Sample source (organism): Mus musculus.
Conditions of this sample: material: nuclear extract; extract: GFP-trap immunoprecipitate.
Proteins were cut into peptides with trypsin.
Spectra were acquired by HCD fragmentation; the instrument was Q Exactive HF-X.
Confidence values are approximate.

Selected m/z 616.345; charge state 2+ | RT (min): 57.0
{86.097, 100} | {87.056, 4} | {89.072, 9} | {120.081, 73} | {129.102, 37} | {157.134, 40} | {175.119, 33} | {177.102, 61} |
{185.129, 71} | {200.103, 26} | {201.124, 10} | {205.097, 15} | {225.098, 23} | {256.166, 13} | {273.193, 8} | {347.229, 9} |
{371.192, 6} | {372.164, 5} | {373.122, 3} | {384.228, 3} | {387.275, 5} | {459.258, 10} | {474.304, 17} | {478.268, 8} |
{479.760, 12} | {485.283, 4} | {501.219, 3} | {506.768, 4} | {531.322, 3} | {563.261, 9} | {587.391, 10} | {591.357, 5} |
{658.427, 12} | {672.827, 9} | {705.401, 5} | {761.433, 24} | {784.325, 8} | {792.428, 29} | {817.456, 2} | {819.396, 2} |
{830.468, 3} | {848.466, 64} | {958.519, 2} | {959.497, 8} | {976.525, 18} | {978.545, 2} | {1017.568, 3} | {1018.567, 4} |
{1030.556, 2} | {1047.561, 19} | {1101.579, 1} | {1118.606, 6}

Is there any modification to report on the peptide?
No, there is none to report.

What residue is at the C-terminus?
R, arginine.

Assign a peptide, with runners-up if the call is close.
LAAQSCALSLVR [high]

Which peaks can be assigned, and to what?
| m/z | ion |
|---|---|
| 175.119 | y1 |
| 387.275 | y3 |
| 474.304 | y4 |
| 587.391 | y5 |
| 658.427 | y6 |
| 761.433 | y7 |
| 848.466 | y8 |
| 976.525 | y9 |
| 1047.561 | y10 |
| 1118.606 | y11 |
| 185.129 | b2 |
| 256.166 | b3 |
| 384.228 | b4 |
| 959.497 | y9-NH3 |
| 479.760 | y9-H2O^2 |
| 1101.579 | y11-NH3 |
| 157.134 | a2 |
| 200.103 | int(AQ) |
| 201.124 | int(LS) |
| 86.097 | immonium L/I |

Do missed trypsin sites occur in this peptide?
There are none.

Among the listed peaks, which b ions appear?
b2, b3 and b4.